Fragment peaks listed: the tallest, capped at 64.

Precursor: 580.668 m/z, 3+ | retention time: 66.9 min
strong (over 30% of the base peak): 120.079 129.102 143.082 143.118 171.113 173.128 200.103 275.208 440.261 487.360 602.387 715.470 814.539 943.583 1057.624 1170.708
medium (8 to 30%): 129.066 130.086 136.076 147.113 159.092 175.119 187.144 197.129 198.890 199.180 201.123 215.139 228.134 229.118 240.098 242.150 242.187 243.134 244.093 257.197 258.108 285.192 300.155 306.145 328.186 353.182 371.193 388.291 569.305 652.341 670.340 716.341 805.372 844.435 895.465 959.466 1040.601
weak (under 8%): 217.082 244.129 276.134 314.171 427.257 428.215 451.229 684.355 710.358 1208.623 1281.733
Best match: AAGLEQLNEVLDVIKK
Reliability: 0.99
Alternative assignments: none
Mods: none
Elemental formula: C77H134N20O25
Calculated mass: 1738.9829 Da
Matched intensity: 68%
Bond coverage: 12 of 15
Residues the ladder does not order: L4-Q6
Fragment assignments: 129.07 int(AG); 129.10 y1-H2O; 130.09 y1-NH3; 143.08 b2; 143.12 int(GL-CO); 147.11 y1; 171.11 int(GL); 200.10 b3; 215.14 int(LE-CO); 228.13 int(LN); 229.12 int(EV); 240.10 int(EQ-H2O); 242.15 int(QL); 242.19 int(IK); 243.13 int(LE); 244.09 int(NE); 257.20 y2-H2O; 258.11 int(EQ); 275.21 y2; 300.16 int(GLE); 328.19 int(VLD); 353.18 int(LEQ-H2O); 371.19 int(LEQ); 388.29 y3; 427.26 int(VLDV); 428.22 int(GLEQ); 487.36 y4; 602.39 y5; 715.47 y6; 814.54 y7; 943.58 y8; 1040.60 y9-NH3; 1057.62 y9; 1170.71 y10; 1281.73 y11-NH3
Likely co-fragmented peptide: TVTDTGFTLLEALDKM(+15.99)EPPAR [z=4] - 175.12 y1; 201.12 b2; 440.26 y4; 569.31 y5; 716.34 y6; 844.44 y7; 959.47 y8

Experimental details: Sample origin: Schistosoma mansoni. Sample details: material: esophageal fragment; time: adult, 45 days after mouse infection. The digest was prepared with trypsin.